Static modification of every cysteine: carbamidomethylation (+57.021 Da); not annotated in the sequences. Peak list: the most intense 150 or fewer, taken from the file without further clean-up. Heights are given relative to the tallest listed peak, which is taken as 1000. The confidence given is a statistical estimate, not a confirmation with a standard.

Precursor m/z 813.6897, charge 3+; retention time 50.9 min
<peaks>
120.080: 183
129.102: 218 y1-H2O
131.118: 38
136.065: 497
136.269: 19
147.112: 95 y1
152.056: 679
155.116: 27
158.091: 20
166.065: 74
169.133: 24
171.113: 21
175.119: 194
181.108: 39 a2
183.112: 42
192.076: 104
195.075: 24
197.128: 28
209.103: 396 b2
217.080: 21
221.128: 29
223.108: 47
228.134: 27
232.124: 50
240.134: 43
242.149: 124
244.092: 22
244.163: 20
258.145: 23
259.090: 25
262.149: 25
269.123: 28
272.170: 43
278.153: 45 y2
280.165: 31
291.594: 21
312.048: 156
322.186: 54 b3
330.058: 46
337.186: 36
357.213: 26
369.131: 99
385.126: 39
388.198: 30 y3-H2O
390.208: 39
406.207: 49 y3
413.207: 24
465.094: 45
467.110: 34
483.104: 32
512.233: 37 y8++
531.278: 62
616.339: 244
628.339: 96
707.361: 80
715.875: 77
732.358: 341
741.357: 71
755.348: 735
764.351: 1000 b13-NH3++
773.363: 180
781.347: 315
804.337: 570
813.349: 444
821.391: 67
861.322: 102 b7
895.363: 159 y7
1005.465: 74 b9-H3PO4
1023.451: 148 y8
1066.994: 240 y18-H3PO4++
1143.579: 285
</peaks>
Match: AHLS[+79.9663]ENELEALEKNDMEQMK
Reliability: probable
PTMs: phosphorylation on S4; Formula: C97H160N27O40PS2; Theoretical neutral mass: 2438.0495 Da; Precursor error: -0.9 ppm; Explained intensity: 29%; Taxon: Homo sapiens

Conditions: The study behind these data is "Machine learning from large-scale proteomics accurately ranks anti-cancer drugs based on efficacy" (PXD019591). The sample under study is from Homo sapiens. Conditions of this sample: material: cancer cell line. The proteins had been digested by trypsin. Mass spectrometer: Q Exactive Plus.